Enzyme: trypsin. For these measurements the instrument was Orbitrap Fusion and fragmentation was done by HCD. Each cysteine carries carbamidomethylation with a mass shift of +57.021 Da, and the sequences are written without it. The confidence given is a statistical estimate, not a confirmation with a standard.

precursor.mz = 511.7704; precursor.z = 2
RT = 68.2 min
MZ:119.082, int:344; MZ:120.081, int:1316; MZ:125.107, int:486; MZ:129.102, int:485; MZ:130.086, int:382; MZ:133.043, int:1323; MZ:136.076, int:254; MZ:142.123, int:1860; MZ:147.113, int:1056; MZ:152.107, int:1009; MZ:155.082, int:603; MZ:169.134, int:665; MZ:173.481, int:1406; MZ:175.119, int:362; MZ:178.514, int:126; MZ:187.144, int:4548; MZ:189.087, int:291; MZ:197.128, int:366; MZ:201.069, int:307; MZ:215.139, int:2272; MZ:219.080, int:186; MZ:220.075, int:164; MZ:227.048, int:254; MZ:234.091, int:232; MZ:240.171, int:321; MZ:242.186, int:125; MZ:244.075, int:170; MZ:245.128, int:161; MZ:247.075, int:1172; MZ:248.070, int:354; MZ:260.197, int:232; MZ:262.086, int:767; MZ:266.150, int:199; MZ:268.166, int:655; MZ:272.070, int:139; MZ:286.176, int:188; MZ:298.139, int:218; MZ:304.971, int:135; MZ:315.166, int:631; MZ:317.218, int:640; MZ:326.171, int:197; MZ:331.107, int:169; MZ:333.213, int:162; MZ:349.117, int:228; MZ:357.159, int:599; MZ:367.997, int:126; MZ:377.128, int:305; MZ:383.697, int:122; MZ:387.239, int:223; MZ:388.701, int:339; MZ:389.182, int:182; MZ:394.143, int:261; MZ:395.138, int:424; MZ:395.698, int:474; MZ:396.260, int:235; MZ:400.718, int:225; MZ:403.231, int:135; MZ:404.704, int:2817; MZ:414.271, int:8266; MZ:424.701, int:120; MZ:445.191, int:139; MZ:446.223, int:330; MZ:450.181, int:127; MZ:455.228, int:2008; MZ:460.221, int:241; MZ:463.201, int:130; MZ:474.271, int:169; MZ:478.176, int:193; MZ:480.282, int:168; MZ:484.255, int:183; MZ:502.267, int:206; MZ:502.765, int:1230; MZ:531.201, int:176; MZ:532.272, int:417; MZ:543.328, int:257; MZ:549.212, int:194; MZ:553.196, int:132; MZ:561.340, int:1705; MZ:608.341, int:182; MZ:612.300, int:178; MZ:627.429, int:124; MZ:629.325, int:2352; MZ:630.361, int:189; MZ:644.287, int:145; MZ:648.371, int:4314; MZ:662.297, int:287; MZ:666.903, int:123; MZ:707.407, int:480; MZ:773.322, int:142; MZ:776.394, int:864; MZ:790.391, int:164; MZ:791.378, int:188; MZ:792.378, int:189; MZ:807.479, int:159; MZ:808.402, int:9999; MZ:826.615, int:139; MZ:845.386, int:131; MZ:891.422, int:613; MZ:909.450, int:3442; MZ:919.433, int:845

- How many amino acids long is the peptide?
  Residue count: 9.

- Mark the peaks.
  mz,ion
808.402,y7
414.271,y4
187.144,a2
648.371,y6
909.450,y8
404.704,y7(2+)
215.139,b2
455.228,y8(2+)
561.340,y5
133.043,immonium C(cam)
120.081,immonium F
502.765,precursor-H2O(2+)
147.113,y1
262.086,int TC
268.166,int PGI
317.218,y3
155.082,int PG
357.159,b3-H2O
129.102,y1-H2O
395.698,y7-H2O(2+)
395.138,int CSF
130.086,y1-NH3
197.128,b2-H2O
248.070,int CS
446.223,y8-H2O(2+)
377.128,int CSF-H2O
396.260,y4-H2O
234.091,int TC-CO
260.197,y2
349.117,int TCS
630.361,y6-H2O
792.378,y7-NH3 13C
791.378,y7-NH3
389.182,int SFPG
244.075,int TC-H2O
331.107,int TCS-H2O
220.075,int CS-CO
790.391,y7-H2O
245.128,int FP
242.186,y2-H2O

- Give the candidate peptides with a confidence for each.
  LTCSFPGIK 99%

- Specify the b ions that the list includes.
  b2.

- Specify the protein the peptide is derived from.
  Phosphoribulokinase, chloroplastic (PRKA, P19824), residues 278 to 286.

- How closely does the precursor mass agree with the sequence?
  Since the calculated m/z is 511.7706, the error works out to -0.4 ppm.